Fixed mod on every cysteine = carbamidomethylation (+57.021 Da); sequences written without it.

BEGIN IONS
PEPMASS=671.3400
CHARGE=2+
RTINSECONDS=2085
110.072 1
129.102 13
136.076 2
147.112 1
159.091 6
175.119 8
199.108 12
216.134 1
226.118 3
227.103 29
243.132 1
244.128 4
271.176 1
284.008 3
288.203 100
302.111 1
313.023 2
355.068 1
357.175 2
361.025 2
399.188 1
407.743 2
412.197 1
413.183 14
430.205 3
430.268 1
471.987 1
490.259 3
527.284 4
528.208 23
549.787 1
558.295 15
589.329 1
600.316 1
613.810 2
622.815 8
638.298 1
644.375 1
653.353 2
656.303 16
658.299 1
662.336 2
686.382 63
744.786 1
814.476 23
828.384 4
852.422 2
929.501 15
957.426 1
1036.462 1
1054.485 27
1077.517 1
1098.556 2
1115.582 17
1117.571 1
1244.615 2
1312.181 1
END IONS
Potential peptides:
1. PEWDKPVSDIR (confidence 90%)
Chemical formula: C60H92N16O19
Bonds covered: 9 of 10
Protein's organism: Homo sapiens
What each peak is: imm W 159.091, y1 175.119, a2 199.108, int. DK-CO 216.134, b2 227.103, int. DK 244.128, y2-NH3 271.176, y2 288.203, int. WD 302.111, int. PVSD 399.188, y7²⁺ 407.743, b3 413.183, int. WDK 430.205, y4 490.259, b4 528.208, y9-NH3²⁺ 549.787, y9²⁺ 558.295, y5 589.329, y10-H2O²⁺ 613.810, y10²⁺ 622.815, b5-H2O 638.298, b5 656.303, parent-H2O²⁺ 662.336, y6 686.382, y7 814.476, b7 852.422, y8 929.501, b9 1054.485, y9-NH3 1098.556, y9 1115.582, y10 1244.615

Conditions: Species of origin: Homo sapiens. Fragmentation mode: HCD.